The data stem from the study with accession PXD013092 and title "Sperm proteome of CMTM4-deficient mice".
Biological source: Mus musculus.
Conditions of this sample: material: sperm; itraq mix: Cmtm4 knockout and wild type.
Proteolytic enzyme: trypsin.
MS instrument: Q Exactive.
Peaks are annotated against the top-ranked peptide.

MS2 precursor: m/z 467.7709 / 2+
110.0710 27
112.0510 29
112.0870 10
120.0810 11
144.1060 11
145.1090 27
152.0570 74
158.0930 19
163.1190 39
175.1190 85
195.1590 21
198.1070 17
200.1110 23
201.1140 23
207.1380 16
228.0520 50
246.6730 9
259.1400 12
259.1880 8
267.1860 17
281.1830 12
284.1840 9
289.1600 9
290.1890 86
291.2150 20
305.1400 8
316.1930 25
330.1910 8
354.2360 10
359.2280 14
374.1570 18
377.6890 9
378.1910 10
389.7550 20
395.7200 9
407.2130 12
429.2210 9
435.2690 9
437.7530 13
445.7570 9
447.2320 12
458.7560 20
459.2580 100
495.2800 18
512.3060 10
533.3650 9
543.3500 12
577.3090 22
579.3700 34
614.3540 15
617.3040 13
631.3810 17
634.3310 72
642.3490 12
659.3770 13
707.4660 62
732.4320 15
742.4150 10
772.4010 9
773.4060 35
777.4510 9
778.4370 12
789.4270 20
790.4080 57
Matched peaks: 112.0870 -> immonium R-NH3, 120.0810 -> immonium F, 145.1090 -> whole tag, 158.0930 -> y1-NH3, 175.1190 -> y1, 259.1400 -> y2-NH3, 289.1600 -> y5^2, 330.1910 -> b5^2, 459.2580 -> precursor-NH3^2, 495.2800 -> b4-NH3, 512.3060 -> b4, 577.3090 -> y5, 617.3040 -> y6-NH3, 631.3810 -> a5, 634.3310 -> y6, 642.3490 -> b5-NH3, 659.3770 -> b5, 742.4150 -> b6-H2O
Peptide: (+144.10)-RGPGFTR (98%)
Modified residues: an iTRAQ 4-plex tag on the N-terminus
Theoretical neutral mass: 933.5266 Da
Precursor mass error: +0.7 ppm
Share of listed intensity explained: 32%
Bonds covered: 5 of 6
From protein: Prostaglandin G/H synthase 2 (Ptgs2, Q05769)